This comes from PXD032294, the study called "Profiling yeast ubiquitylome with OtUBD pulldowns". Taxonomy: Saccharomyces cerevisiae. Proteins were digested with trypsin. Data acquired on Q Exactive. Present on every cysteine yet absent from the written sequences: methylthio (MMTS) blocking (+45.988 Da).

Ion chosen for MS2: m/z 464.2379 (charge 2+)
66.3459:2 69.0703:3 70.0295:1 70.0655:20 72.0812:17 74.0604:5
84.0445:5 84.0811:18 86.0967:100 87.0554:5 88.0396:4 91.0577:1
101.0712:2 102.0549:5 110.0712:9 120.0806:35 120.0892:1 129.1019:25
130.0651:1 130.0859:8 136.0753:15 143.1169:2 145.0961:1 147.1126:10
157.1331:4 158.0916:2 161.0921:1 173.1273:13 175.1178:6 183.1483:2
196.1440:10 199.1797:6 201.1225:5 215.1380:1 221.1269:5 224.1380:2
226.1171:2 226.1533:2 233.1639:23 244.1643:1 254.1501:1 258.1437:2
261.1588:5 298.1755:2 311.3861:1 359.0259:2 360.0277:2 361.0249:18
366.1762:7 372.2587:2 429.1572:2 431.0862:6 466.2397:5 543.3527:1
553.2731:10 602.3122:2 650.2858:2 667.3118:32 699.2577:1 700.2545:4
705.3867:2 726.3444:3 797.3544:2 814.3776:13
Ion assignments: L/I immonium = 86.0967; N immonium = 87.0554; F immonium = 120.0806; y1-NH3 = 158.0916; y1 = 175.1178; a2 = 233.1639; b2 = 261.1588; y4 = 466.2397; y5 = 553.2731; y6-NH3 = 650.2858; y6 = 667.3118; y7-NH3 = 797.3544; y7 = 814.3776
Best hit: IFNSGFSR (prob. 99%)
PTMs: none
Explained intensity: 47%
Bonds covered: 5 of 7
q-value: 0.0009
Protein's organism: Saccharomyces cerevisiae
Observed mass: 926.461 Da
Residues the ladder does not order: G5-S7